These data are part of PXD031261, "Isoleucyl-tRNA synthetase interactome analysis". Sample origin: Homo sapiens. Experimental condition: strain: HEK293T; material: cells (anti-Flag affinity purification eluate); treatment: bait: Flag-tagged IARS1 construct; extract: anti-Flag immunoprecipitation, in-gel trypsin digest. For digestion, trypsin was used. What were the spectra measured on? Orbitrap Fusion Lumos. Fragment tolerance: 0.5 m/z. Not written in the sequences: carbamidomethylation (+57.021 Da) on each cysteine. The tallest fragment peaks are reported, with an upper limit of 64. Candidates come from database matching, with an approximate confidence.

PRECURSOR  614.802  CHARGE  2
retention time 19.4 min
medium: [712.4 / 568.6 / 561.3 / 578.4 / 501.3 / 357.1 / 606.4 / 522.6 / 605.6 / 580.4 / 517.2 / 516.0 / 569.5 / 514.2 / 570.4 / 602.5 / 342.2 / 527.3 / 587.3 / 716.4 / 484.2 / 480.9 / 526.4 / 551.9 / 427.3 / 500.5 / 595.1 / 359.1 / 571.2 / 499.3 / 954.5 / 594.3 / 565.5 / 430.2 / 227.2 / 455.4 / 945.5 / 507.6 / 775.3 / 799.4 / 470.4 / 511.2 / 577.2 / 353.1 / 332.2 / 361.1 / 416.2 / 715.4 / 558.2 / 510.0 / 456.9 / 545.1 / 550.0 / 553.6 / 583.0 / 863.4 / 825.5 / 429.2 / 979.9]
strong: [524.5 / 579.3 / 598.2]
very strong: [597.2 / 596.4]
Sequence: RTTAATLM[Oxidation]NAY
Probability: 98%
Mods: oxidation on M8
Cleavages seen: 6 of 10
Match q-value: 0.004
Protein's organism: Homo sapiens
Precursor neutral mass: 1227.589 Da
Specificity: one end was not made by the enzyme
Peak assignments: 524.5 b10^2+, 501.3 b5, 514.2 y4, 602.5 b6, 342.2 b3-NH3, 484.2 b5-NH3, 359.1 b3, 954.5 y9-NH3, 430.2 b4, 799.4 y7, 715.4 b7